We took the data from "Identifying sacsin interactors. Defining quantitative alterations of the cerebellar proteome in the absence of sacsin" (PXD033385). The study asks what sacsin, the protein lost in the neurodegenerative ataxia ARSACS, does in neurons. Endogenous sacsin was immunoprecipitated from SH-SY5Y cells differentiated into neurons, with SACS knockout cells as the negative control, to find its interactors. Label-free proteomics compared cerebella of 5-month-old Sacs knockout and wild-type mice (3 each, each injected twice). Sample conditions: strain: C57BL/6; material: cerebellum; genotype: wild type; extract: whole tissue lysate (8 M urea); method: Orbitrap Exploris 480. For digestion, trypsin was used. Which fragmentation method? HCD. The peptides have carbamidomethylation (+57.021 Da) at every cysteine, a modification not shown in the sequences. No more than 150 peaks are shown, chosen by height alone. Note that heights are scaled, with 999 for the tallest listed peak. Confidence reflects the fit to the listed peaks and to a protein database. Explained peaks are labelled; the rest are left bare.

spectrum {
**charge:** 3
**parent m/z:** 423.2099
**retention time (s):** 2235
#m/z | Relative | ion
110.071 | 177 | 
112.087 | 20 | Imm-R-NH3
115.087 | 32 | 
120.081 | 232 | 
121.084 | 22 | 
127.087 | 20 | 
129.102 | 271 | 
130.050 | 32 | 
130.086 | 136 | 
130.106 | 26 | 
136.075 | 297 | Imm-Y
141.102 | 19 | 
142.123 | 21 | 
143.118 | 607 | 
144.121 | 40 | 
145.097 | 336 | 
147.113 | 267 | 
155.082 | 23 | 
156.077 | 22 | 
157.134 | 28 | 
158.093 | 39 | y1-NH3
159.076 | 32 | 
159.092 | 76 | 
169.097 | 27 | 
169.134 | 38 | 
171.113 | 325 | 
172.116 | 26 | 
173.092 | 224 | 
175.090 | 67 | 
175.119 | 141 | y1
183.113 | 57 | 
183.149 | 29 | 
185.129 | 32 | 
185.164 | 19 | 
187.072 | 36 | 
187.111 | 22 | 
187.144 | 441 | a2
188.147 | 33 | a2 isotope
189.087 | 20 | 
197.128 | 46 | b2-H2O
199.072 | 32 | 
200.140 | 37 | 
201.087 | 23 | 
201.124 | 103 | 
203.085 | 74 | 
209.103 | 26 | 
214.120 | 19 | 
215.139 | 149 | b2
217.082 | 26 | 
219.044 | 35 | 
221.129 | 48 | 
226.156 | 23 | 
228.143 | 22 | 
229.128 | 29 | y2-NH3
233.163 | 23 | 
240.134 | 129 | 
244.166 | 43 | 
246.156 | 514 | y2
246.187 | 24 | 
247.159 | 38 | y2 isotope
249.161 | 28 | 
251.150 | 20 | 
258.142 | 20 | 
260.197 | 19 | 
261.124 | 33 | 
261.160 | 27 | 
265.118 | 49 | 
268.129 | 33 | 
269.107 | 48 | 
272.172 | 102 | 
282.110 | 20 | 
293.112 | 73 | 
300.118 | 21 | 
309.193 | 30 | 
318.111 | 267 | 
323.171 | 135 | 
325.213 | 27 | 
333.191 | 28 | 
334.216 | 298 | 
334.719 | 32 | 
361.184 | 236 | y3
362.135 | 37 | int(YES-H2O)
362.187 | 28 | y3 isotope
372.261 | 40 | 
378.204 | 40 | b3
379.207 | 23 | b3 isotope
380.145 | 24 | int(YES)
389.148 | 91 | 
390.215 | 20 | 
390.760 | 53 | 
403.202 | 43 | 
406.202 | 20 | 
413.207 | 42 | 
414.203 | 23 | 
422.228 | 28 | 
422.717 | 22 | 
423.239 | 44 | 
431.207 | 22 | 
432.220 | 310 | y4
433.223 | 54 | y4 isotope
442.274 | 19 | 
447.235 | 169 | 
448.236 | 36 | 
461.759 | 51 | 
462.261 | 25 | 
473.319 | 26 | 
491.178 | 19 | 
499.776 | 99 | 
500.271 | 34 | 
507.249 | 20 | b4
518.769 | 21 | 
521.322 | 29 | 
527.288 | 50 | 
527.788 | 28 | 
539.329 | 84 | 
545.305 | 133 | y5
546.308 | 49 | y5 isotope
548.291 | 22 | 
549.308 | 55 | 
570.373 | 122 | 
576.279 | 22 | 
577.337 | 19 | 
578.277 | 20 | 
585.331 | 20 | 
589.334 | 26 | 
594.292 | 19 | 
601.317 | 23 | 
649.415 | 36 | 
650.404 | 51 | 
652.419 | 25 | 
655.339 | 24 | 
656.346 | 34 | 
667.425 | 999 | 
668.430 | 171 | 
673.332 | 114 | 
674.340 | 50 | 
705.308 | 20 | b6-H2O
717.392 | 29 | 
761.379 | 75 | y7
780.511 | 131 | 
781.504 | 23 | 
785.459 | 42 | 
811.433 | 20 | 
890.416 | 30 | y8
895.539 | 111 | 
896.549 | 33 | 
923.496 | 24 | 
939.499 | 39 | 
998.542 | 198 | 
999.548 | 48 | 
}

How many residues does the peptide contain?
11 residues.

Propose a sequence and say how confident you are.
TLYESELADAR
Confidence: 0.99
Other contenders: none in contention

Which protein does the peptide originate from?
Lamin-B2 (Lmnb2, P21619, Mus musculus), residues 72 to 82.